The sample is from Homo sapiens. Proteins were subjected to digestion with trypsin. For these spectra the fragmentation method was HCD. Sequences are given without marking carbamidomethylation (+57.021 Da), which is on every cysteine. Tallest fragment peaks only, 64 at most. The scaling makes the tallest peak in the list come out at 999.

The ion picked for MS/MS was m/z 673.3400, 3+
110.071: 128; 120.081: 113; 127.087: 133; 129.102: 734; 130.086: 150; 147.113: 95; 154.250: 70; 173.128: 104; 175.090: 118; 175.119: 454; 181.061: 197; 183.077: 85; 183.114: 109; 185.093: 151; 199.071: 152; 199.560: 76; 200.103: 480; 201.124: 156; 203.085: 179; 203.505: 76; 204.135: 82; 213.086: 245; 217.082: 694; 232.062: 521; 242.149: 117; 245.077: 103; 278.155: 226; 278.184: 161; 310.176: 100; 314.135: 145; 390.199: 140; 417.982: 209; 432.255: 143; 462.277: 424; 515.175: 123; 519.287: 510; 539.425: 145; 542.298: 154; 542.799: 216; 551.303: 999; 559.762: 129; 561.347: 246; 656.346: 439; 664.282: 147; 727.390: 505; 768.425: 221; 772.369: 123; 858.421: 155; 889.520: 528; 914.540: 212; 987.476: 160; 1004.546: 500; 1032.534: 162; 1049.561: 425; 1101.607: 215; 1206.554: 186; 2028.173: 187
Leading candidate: KLESLLQ(deam)SMEMAHSGSLR 0.80 or KLESLLQSMEMAHSGSLR picked at isotope +1 0.10
A deamidated peptide is hard to tell from a heavier isotope of the unmodified one.
Protein match: Syntabulin (SYBU, Q9NX95)
Fragment assignments, taking the likeliest candidate:
m/z 519.287: y5
m/z 727.390: y7
m/z 175.119: y1
m/z 656.346: y6
m/z 987.476: y9
m/z 858.421: y8
m/z 432.255: y4
m/z 559.762: y10^2+
m/z 110.071: imm H
m/z 772.369: y14-NH3^2+